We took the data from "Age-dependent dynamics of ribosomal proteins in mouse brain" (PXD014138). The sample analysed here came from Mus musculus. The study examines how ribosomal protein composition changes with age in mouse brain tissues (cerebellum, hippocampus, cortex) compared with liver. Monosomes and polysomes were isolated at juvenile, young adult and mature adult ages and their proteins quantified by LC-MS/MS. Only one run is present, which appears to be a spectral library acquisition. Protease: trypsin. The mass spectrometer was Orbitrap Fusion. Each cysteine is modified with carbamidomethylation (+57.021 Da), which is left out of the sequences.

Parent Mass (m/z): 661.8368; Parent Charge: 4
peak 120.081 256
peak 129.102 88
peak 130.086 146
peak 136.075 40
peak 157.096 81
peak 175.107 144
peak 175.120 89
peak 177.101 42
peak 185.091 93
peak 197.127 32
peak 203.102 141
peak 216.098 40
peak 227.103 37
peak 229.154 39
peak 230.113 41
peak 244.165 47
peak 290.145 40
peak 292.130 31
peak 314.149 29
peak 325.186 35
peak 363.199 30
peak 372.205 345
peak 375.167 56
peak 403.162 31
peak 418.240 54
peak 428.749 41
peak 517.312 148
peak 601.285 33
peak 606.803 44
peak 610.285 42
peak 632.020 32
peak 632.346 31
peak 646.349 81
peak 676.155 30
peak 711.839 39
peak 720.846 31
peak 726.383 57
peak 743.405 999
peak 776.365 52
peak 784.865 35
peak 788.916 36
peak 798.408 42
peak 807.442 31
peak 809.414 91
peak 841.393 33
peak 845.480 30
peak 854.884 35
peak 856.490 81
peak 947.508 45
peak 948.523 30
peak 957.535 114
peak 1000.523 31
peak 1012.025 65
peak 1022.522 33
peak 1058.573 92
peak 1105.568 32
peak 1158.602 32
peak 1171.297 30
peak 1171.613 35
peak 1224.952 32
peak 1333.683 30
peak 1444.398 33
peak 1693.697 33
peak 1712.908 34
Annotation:
- y1, 175.120
- y2, 290.145
- y3, 418.240
- y4, 517.312
- y5, 646.349
- y6, 743.405
- y6++, 372.205
- y7, 856.490
- y7++, 428.749
- y8, 957.535
- y9, 1058.573
- y13++, 788.916
- y16++, 947.508
- y17++, 1012.025
- b2, 203.102
- y6-NH3, 726.383
- y6-H2O++, 363.199
- y19-NH3++, 1105.568
- b2-H2O, 185.091
- b13-NH3++, 711.839
- b14-H2O++, 784.865
- a2, 175.107
- internal QS, 216.098
- internal PE, 227.103
- internal TQ, 230.113
- internal SGF, 292.130
- imm(F), 120.081
Ranking:
- TTQSGFEGFLKDQFTTLPEVKDR, probability 99%
Calculated mass: 2643.3180 Da | Precursor error: +0.0 ppm | Species: Mus musculus | Precursor neutral mass: 2643.318 Da